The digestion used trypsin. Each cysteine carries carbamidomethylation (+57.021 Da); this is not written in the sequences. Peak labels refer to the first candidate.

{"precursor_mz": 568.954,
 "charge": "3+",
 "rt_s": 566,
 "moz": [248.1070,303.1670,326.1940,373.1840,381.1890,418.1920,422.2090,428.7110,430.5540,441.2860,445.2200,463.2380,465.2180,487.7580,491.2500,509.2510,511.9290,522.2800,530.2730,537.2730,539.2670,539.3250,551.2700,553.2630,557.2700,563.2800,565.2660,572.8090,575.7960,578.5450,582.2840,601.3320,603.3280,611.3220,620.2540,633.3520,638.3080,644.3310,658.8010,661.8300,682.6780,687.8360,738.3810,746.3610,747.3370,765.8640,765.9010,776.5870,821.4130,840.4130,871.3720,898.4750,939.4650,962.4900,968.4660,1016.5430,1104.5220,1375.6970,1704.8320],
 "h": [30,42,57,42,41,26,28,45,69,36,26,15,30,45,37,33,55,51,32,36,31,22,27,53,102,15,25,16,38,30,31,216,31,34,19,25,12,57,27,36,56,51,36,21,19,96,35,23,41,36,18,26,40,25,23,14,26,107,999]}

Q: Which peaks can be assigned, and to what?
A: {"601.3320": "y5", "738.3810": "y6 +H", "575.7960": "y10++", "644.3310": "y11++ +H", "687.8360": "y12++ +S", "765.9010": "y14++ +GV", "418.1920": "b5", "1104.5220": "b11", "658.8010": "b13++ +PD", "765.8640": "b15++ +LT", "962.4900": "y8-H2O", "563.2800": "precursor-NH3+++", "1704.8320": "precursor"}

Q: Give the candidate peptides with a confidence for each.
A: SSGVSHGINQHPDLTR
Probability: 0.99
Other candidates: none close

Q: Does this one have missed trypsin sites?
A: The peptide contains none.

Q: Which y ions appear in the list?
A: y5, y6, y10, y11, y12 and y14.